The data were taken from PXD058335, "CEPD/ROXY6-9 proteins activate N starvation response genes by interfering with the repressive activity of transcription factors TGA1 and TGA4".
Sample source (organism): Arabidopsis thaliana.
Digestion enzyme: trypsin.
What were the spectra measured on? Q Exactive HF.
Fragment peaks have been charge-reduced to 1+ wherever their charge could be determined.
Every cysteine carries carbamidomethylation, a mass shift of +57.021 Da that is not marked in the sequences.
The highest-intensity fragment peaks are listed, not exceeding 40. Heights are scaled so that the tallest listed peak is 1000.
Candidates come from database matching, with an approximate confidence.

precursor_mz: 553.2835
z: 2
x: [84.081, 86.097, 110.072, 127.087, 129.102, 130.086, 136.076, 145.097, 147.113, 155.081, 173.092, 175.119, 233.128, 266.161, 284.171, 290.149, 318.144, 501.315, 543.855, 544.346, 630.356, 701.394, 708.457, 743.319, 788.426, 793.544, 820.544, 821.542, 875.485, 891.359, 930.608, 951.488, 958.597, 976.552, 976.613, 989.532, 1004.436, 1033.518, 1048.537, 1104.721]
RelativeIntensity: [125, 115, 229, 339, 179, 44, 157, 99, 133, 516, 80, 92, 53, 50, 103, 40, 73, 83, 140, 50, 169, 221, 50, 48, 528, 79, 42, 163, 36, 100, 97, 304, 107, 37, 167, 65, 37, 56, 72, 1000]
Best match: GPYSAEQVVR, probability 99%
Modified residues: none
Error: -3.5 ppm
Intensity explained: 43%
Bonds covered: 7 of 9
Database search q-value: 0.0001
Organism: Arabidopsis thaliana
Precursor neutral mass: 1104.552 Da
Assignments: 127.09 is a(2) | 136.08 is immonium Y | 155.08 is b(2) | 175.12 is y(1) | 290.15 is a(3) | 318.14 is b(3) | 501.32 is y(4) | 630.36 is y(5) | 701.39 is y(6) | 788.43 is y(7) | 951.49 is y(8) | 1048.54 is y(9)